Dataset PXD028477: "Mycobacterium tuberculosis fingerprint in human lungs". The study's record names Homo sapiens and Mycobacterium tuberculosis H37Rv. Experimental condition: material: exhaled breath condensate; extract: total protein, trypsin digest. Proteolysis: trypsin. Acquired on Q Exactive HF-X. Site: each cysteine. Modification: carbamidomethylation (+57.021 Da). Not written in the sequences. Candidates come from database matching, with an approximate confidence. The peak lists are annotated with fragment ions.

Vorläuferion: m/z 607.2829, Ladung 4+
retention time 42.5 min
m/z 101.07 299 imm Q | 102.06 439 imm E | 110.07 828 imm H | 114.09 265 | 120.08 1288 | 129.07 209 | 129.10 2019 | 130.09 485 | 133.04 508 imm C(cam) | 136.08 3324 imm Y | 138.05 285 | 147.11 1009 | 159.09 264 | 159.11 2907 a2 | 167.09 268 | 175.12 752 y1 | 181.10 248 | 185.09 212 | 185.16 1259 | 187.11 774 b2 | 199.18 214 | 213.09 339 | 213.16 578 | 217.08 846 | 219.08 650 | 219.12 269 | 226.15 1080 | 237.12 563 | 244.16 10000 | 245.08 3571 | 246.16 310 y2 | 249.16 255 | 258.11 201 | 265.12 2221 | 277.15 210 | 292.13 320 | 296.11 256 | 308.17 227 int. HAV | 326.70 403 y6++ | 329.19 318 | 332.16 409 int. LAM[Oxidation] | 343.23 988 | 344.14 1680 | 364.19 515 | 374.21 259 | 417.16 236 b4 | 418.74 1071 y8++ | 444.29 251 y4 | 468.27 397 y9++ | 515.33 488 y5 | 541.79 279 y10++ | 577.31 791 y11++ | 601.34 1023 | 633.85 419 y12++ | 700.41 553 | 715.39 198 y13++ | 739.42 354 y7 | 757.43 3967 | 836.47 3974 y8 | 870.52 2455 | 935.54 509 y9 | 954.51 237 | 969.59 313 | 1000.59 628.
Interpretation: SVDDYQECYLAM[Oxidation]VPSHAVVAR (99%)
Modified residues: oxidation on M12
Elemental formula: C104H160N28O35S2
Matched intensity: 32%
Cleavages seen: 14 of 20
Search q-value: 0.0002
Precursor neutral mass: 2425.102 Da
Residues the ladder does not order: S1-V2, Y5-C8
Likely interfering peptide: DEVLGVNIQAR, 2+, precursor 607.33. Ions: b2 245.08, b3 344.14, y3 374.21, y5 601.34, y6 700.41, y7 757.43, y8 870.52, y9 969.59